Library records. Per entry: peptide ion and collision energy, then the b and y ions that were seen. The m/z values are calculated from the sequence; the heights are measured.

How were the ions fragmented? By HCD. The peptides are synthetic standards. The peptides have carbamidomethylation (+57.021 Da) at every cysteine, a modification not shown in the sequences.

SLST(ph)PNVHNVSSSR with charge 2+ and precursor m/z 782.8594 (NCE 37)
175.1190|2100 (y1), 201.1234|3000 (b2), 262.1510|600 (y2), 349.1830|700 (y3), 393.6963|1500 (y7++), 436.2150|2400 (y4)
443.2305|1100 (y8++), 500.2520|800 (y9++), 535.2834|2300 (y5), 548.7783|6201 (y10++), 649.3264|6099 (y6), 786.3853|10000 (y7)
885.4537|3301 (y8), 999.4966|2900 (y9), 1096.5494|5698 (y10)

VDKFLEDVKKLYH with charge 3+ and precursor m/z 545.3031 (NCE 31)
156.0768|6299 (y1), 215.1026|1700 (b2), 280.6632|200 (y4++), 319.1401|1700 (y2), 343.1976|700 (b3), 344.7107|1200 (y5++)
394.2449|10000 (y6++), 424.2134|400 (b7++), 432.2242|1200 (y3), 451.7584|1600 (y7++), 490.2660|1899 (b4), 516.2797|1200 (y8++)
560.3191|3301 (y4), 572.8217|3601 (y9++), 646.3559|9800 (y10++), 658.3846|800 (b11++), 688.4141|2200 (y5), 710.4034|5098 (y11++)
732.3926|1000 (b6), 739.9163|1100 (b12++), 767.9169|5601 (y12++), 787.4825|400 (y6), 847.4196|2500 (b7), 902.5094|800 (y7)
946.4880|400 (b8)

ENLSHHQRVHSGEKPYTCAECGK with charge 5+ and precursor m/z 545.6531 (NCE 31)
147.1128|3333 (y1), 204.1343|3589 (y2), 244.0928|1538 (b2), 282.6259|769 (y5++), 362.6413|1025 (y6++), 364.1649|8462 (y3)
413.1651|1282 (y7++), 444.2089|769 (b4), 493.2075|6924 (y4), 543.2231|2307 (y9++), 547.2731|769 (b14+++), 564.2446|10000 (y5)
607.2706|2051 (y10++), 626.9577|1282 (y16+++), 667.6610|1282 (b17+++), 669.6439|2307 (y17+++), 700.3027|1794 (y12++), 715.3302|5127 (y18+++)
724.2753|7178 (y6), 743.8187|1794 (y13++), 756.3585|1025 (b13++), 761.0165|1025 (y19+++), 825.3229|4358 (y7), 988.3863|1025 (y8)
1085.4391|1794 (y9)

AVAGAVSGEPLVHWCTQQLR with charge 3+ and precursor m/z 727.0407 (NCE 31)
171.1128|6001 (b2), 175.1190|1100 (y1), 242.1499|1000 (b3), 288.2030|300 (y2), 299.1714|2400 (b4), 370.2085|3401 (b5)
416.2616|300 (y3), 469.2769|500 (b6), 544.3202|400 (y4), 556.3090|200 (b7), 564.7720|3101 (y8++), 614.3062|1100 (y9++)
645.3679|700 (y5), 670.8483|200 (y10++), 719.3746|10000 (y11++), 742.3730|100 (b9), 783.8959|400 (y12++), 805.3985|2800 (y6)
812.4067|3000 (y13++), 855.9227|9199 (y14++), 905.4568|3701 (y15++), 940.9754|900 (y16++), 969.4861|2200 (y17++), 991.4778|4800 (y7)
1005.0047|2200 (y18++), 1128.5367|6802 (y8), 1227.6051|1600 (y9), 1340.6892|400 (y10), 1437.7419|1801 (y11), 1623.8060|200 (y13)
1710.8380|300 (y14)

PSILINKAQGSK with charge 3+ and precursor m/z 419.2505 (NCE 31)
147.1128|3899 (y1), 185.0921|6299 (b2), 234.1448|1000 (y2), 291.1663|2600 (y3), 298.1761|7002 (b3), 366.7036|3301 (y7++)
411.2602|5498 (b4), 423.2456|2900 (y8++), 479.7876|7900 (y9++), 490.2620|10000 (y5), 536.3297|2700 (y10++), 579.8457|8398 (y11++)
618.3569|3701 (y6), 732.3999|9502 (y7), 845.4839|6602 (y8), 958.5680|3501 (y9)

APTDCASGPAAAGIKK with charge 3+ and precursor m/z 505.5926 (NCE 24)
147.1128|509 (y1), 169.0972|1695 (b2), 258.6788|339 (y5++), 270.1448|339 (b3), 275.2078|339 (y2), 294.1974|678 (y6++)
378.2423|2883 (y8++), 385.1718|339 (b4), 406.7531|1526 (y9++), 445.3133|1865 (y4), 450.2691|678 (y10++), 485.7876|678 (y11++)
516.3504|2374 (y5), 545.2025|509 (b5), 565.8030|1865 (y12++), 587.3875|2374 (y6), 616.2396|509 (b6), 623.3165|2374 (y13++)
658.4246|1357 (y7), 673.8403|10000 (y14++), 703.2715|339 (b7), 722.3666|2374 (y15++), 755.4774|847 (y8), 760.2930|2883 (b8)
812.4988|509 (y9), 899.5309|339 (y10), 928.3829|847 (b10), 999.4200|170 (b11)

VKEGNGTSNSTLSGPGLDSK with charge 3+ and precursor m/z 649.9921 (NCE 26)
147.1128|300 (y1), 228.1707|400 (b2), 234.1448|1100 (y2), 308.6687|1000 (y6++), 337.1794|400 (y7++), 349.1718|500 (y3)
380.6954|500 (y8++), 437.2375|500 (y9++), 444.2145|200 (b9++), 487.7305|500 (b10++), 519.2773|300 (y5), 528.2776|200 (b5)
531.2773|200 (y11++), 538.2543|400 (b11++), 585.2991|200 (b6), 594.7964|400 (b12++), 616.3301|3000 (y6), 631.8148|200 (y13++)
638.3124|2900 (b13++), 666.8231|300 (b14++), 673.3515|4800 (y7), 686.3468|300 (b7), 760.3835|10000 (y8), 773.3788|300 (b8)
860.9028|200 (y18++), 873.4677|3101 (y9), 887.4218|600 (b9), 974.5153|1200 (y10), 1061.5474|400 (y11), 1075.5015|1100 (b11)
1188.5854|400 (b12), 1275.6176|200 (b13)

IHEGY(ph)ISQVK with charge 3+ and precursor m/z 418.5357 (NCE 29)
147.1128|3799 (y1), 246.1812|3101 (y2), 251.1503|2800 (b2), 374.2398|1300 (y3), 380.1928|1500 (b3), 437.2143|3601 (b4)
461.2718|10000 (y4), 574.3559|1899 (y5), 680.2440|7700 (b5)

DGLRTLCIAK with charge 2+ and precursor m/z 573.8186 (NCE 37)
147.1128|7700 (y1), 173.0557|300 (b2), 218.1499|6499 (y2), 286.1397|200 (b3), 328.6899|700 (b6++), 331.2340|800 (y3)
408.7053|1801 (b7++), 442.2408|900 (b4), 491.2646|700 (y4), 516.3051|2700 (y9++), 543.2885|1200 (b5), 604.3487|200 (y5)
656.3726|6401 (b6), 705.3964|500 (y6), 816.4033|10000 (b7), 929.4873|3201 (b8), 1000.5244|2400 (b9)

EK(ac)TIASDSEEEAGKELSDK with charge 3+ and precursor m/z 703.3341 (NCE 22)
300.1554|900 (b2), 401.2031|300 (b3), 661.3095|300 (y12++), 718.8230|900 (y13++), 762.3390|4099 (y14++), 776.4149|100 (y7)
797.8575|10000 (y15++), 854.3996|3101 (y16++), 904.9235|7998 (y17++), 1003.4578|100 (b9)

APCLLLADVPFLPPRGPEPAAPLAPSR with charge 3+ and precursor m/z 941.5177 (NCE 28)
169.0972|600 (b2), 175.1190|800 (y1), 329.1278|1200 (b3), 442.2119|1801 (b4), 555.2960|2300 (b5), 640.3777|700 (y6)
668.3800|2000 (b6), 708.3913|300 (y14++), 739.4171|900 (b7), 756.9177|4199 (y15++), 813.4597|200 (y16++), 830.9658|200 (b15++)
854.4440|800 (b8), 879.5047|300 (y9), 935.5203|10000 (y18++), 953.5125|1100 (b9), 985.0545|4299 (y19++), 1021.0506|200 (b19++)
1042.5680|4199 (y20++), 1078.0865|6401 (y21++), 1134.6285|6001 (y22++), 1162.6215|500 (y12), 1191.1707|2900 (y23++), 1247.7126|1100 (y24++)
1327.7280|800 (y25++), 1512.8281|400 (y15), 1660.9243|200 (b15)

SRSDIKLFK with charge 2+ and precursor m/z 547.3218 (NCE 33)
147.1128|10000 (y1), 294.1812|5200 (y2), 344.1928|600 (b6++), 400.7349|1600 (b7++), 407.2653|1000 (y3), 446.1994|3000 (b4)
474.2691|1400 (b8++), 559.2834|1801 (b5), 687.3784|3999 (b6), 800.4625|3000 (b7), 947.5309|2200 (b8)

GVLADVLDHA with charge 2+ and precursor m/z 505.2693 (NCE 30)
157.0972|3401 (b2), 227.1139|3799 (y2), 270.1812|4099 (b3), 341.2183|600 (b4), 342.1408|2800 (y3), 427.2243|1100 (y8++)
455.2249|2800 (y4), 554.2933|2600 (y5), 669.3203|8301 (y6), 740.3574|10000 (y7), 853.4414|5898 (y8)